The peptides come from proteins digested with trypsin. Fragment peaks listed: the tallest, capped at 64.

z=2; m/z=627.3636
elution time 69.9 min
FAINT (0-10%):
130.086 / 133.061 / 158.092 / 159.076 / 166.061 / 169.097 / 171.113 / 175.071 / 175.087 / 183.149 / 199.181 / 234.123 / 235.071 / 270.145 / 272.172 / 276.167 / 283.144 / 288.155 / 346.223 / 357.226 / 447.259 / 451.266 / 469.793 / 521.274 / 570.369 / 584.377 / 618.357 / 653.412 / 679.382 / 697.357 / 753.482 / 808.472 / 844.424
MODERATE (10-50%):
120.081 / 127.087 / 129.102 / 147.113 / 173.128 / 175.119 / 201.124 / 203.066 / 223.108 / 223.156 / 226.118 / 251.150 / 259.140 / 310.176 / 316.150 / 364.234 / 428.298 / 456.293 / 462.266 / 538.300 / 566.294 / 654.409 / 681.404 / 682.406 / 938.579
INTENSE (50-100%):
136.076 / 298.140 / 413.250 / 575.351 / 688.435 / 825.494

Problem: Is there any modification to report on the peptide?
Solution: No, nothing to report.

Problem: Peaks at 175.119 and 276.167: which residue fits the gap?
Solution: Gap of 101.048 observed, consistent with residue mass 101.048 for threonine (T).

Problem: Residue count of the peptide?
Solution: A total of 11 residues.

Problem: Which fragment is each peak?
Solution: 175.119 is y1 +R; 276.167 is y2 +T; 462.266 is y4 +SV; 575.351 is y5 +L; 688.435 is y6 +I; 825.494 is y7 +H; 413.250 is y7++; 938.579 is y8 +L; 469.793 is y8++; 203.066 is b2 +DS; 316.150 is b3 +L; 566.294 is b5 +LH; 679.382 is b6 +I; 158.092 is y1-NH3; 259.140 is y2-NH3; 357.226 is y3-H2O; 808.472 is y7-NH3; 298.140 is b3-H2O; 175.071 is a2; 288.155 is a3; 538.300 is a5; 618.357 is precursor-H2O++; 173.128 is internal SL-CO; 201.124 is internal SL; 223.156 is internal LH-CO; 251.150 is internal LH; 364.234 is internal LLH; 451.266 is internal SLLH

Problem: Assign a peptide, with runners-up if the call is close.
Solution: DSLLHILSVTR
Confidence: 99%

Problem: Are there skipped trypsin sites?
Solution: None were missed.

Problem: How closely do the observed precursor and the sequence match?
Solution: By calculation the m/z is 627.3642, which means an error of -1.0 ppm.

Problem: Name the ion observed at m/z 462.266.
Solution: The ion observed at m/z 462.266 is y4. It represents the last 4 residues (SVTR), charge 1+.

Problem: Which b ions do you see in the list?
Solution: b2, b3, b5 and b6.